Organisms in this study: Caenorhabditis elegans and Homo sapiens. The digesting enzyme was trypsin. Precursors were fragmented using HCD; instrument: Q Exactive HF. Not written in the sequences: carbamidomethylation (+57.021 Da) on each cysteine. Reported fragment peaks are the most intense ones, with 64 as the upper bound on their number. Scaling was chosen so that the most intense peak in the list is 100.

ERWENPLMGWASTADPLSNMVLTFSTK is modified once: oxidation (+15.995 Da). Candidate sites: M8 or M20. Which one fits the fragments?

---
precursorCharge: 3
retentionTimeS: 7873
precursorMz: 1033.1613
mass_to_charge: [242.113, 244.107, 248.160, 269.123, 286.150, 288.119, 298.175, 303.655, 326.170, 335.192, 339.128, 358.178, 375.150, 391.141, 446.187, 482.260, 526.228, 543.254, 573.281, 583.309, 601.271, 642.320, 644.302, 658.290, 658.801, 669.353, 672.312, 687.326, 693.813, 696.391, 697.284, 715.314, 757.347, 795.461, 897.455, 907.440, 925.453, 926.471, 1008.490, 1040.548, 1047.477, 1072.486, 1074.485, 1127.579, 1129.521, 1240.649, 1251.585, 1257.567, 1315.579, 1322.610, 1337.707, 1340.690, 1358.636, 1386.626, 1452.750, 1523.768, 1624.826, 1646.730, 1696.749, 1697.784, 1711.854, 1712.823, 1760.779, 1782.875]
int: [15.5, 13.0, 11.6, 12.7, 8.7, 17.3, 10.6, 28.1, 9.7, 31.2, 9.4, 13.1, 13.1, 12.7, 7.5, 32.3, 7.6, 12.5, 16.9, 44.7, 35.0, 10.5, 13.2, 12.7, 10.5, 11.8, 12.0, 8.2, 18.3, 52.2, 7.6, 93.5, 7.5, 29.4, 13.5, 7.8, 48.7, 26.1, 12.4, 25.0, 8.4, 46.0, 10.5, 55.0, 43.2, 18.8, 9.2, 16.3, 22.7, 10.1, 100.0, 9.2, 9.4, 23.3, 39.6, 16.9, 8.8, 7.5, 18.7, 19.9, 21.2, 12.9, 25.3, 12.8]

b8 at 1072.486, y10 at 1127.579 and y12 at 1337.707: consistent with M8, not with M20. M8 carries the modification: ERWENPLM(ox)GWASTADPLSNMVLTFSTK.

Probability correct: 0.99
Peak identities:
y12	1337.707
b5	715.314
y10	1127.579
y6	696.391
b7	925.453
b8	1072.486
y5	583.309
b9	1129.521
y13	1452.750
b4	601.271
y4	482.260
y3	335.192
y7	795.461
b15	1760.779
y9	1040.548
b11	1386.626
b10	1315.579
y16	1711.854
y11	1240.649
b11^2	693.813
internal TAD	288.119
a4	573.281
y14	1523.768
a7	897.455
internal STAD	375.150
internal PLM(ox)	358.178
internal GW	244.107
y17	1782.875
b2-NH3	269.123
internal M(ox)GW	391.141
b10^2	658.290
b8-CH4SO	1008.490
internal PLM(ox)GWA	672.312
y12^2	669.353
y2	248.160
internal PLS	298.175
internal DPL	326.170
a11	1358.636
b10-CH4SO	1251.585
y15	1624.826
b2	286.150
b7-H2O	907.440